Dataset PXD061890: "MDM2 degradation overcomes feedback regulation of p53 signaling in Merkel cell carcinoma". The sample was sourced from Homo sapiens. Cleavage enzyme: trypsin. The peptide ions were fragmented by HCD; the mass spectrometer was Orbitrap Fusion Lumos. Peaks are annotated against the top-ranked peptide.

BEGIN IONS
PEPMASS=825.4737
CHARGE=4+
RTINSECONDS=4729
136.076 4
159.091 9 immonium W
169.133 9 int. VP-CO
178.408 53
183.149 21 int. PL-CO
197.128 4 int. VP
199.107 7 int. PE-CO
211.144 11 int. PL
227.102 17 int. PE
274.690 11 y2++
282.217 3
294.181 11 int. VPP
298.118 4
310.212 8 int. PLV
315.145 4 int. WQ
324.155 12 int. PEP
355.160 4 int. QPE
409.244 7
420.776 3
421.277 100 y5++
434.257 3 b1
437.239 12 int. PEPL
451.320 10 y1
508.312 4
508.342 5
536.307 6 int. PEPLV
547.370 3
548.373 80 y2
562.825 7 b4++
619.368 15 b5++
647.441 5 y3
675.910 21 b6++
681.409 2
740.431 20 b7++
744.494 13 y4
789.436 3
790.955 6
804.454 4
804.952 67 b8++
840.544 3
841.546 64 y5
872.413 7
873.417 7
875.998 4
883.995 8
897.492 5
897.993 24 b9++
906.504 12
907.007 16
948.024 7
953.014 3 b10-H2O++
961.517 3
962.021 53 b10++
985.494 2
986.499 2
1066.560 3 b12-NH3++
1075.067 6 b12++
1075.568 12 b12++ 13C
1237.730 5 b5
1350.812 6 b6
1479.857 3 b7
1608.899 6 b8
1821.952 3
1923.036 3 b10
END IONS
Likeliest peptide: [TMTpro]-EK[TMTpro]EELIEEWQPEPLVPPVPK[TMTpro] (prob. 99%)
Modified residues: a TMTpro tag on the N-terminus, a TMTpro tag on K2 and a TMTpro tag on K20
Elemental formula: C135[13C]21H247N27[15N]6O43
Precursor mass error: -0.8 ppm
Share of listed intensity explained: 79%
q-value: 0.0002
Source protein: Serine palmitoyltransferase 1 (SPTLC1, O15269)
Species: Homo sapiens
Neutral mass: 3297.866 Da
Residues whose order the peaks leave open: K2-E4, P11-E12, P13-V15